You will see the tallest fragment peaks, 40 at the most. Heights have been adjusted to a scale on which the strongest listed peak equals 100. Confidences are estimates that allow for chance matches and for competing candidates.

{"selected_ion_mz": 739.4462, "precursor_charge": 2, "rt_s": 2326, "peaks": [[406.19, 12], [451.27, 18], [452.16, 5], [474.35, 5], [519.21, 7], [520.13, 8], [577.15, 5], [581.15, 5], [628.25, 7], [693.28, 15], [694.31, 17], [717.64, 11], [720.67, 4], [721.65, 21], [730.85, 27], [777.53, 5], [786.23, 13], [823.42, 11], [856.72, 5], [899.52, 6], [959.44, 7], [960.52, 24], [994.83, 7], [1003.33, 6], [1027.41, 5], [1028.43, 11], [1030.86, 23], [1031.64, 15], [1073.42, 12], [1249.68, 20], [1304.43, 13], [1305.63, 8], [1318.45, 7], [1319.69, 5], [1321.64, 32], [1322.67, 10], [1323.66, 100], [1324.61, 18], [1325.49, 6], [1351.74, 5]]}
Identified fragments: 451.27 (y(1) +K(tmtpro)), 693.28 (y(3) +LE), 959.44 (y(5) +HE), 406.19 (b(1) +(tmtpro)-T), 519.21 (b(2) +I), 1027.41 (b(6)), 628.25 (a(3)), 452.16 (y(1) isotope)
Candidate: (tmtpro)-TIHELEK(tmtpro), probable, 85%
PTMs: a TMTpro tag on the N-terminus and a TMTpro tag on K7 | Molecular formula: C54[13C]14H114N12[15N]4O19 | Precursor mass error: -1.3 ppm | Explained intensity: 14% | Cleavages seen: 4 of 6 | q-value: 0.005 | Residues the ladder does not order: H3-E4, L5-E6

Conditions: Organism: Homo sapiens. The study asks how extracellular matrix remodelling in heart failure changes the RNA-binding protein hnRNPC, its localisation to the sarcomeric Z-disk, and alternative splicing. The proteomics part uses hnRNPC immunoprecipitation and TMT-labelled quantitative proteomics. Protease: trypsin. Mass spectrometer: Orbitrap Fusion Lumos. Fragmentation method: CID. MS2 resolution: low (0.5 m/z tolerance).